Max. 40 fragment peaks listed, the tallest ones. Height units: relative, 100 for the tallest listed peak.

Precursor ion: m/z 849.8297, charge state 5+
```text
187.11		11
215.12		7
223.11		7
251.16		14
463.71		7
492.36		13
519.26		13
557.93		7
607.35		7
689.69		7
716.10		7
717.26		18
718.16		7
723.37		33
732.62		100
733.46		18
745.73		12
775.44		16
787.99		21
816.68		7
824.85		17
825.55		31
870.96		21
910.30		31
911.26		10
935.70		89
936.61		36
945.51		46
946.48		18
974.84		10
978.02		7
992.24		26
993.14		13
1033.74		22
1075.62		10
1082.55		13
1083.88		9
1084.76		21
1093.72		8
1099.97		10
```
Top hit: RVNSC(cam)LTLAVMHQDDEITTIEGLGQPGNLHPLQDAFVR
Confidence: fairly confident
Competing matches: none in contention
Theoretical neutral mass: 4244.1107 Da | Cleavages seen: 12 of 37 | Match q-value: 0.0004 | Neutral mass: 4244.112 Da
Peak annotations: y4 492.36, b10 2+ 557.93, y5 607.35, y6-H2O 717.26, y6-H2O iso1 718.16, y13 2+ 732.62, y15 2+ 824.85, b15 2+ 870.96, y17 2+ 910.30, b16 2+ 935.70, y8 945.51, y8 iso1 946.48, y18 2+ 974.84, b17 2+ 992.24, y9 1082.55

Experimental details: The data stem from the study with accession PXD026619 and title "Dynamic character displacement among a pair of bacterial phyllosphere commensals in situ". Species in the dataset: Rhizobium sp. Leaf68 and Sphingomonas sp. Leaf257. For digestion, trypsin was used. Recorded with HCD fragmentation (instrument: Orbitrap Fusion). Low-resolution MS/MS; allow 0.5 m/z on fragment masses.